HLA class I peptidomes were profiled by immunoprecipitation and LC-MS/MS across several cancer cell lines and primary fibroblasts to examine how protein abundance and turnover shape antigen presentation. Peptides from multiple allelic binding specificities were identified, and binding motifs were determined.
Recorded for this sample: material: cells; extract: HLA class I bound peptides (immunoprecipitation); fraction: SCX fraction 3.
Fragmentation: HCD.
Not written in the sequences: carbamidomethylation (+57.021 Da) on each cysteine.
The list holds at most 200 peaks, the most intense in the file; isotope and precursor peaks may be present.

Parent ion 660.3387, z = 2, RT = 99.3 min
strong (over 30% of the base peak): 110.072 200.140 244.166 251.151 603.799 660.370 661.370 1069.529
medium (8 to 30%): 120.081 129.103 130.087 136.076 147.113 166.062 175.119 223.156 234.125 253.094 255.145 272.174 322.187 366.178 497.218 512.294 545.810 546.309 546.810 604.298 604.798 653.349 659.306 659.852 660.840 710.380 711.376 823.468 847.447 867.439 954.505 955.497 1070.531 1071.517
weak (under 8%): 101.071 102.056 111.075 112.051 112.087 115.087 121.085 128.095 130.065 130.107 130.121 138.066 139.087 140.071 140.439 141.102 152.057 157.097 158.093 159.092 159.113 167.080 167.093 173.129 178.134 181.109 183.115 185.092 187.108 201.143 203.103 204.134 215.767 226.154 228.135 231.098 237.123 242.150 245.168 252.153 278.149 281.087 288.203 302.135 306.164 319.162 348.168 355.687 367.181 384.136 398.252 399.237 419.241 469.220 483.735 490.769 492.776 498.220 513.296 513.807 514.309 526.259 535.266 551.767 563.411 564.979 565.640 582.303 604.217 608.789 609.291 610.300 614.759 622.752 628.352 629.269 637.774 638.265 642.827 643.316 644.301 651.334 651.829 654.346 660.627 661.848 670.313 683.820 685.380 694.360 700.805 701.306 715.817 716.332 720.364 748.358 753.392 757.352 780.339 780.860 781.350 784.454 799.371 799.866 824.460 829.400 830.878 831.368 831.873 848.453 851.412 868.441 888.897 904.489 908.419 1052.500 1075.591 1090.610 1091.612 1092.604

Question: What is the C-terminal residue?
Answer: Residue: arginine (R).

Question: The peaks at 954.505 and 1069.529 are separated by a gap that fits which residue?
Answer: Spacing 115.024 -> aspartate (D), residue mass 115.027.

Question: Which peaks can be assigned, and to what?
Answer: {"175.119": "y1 +R", "288.203": "y2 +L", "419.241": "y3 +M", "653.349": "y5 +PH", "710.380": "y6 +G", "355.687": "y6++", "823.468": "y7 +L", "954.505": "y8 +M", "1069.529": "y9 +D", "535.266": "y9++", "603.799": "y10++ +H", "251.151": "b2 +LH", "366.178": "b3 +D", "497.218": "b4 +M", "610.300": "b5 +L", "158.093": "y1-NH3", "1052.500": "y9-NH3", "526.259": "y9-H2O++", "348.168": "b3-H2O", "223.156": "a2", "469.220": "a4", "651.334": "precursor-H2O++", "253.094": "internal-HD", "384.136": "internal-HDM", "110.072": "Imm-H", "112.087": "Imm-R-NH3", "111.075": "Imm-H iso1", "252.153": "b2 iso1", "367.181": "b3 iso1", "498.220": "b4 iso1", "604.298": "y10++ iso1", "604.798": "y10++ iso2", "711.376": "y6 iso1", "1070.531": "y9 iso1"}

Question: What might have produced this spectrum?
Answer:
1. LHDMLGPHMLR, firm

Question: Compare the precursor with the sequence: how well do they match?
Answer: That is an error of -0.7 ppm, since the calculated m/z is 660.3392.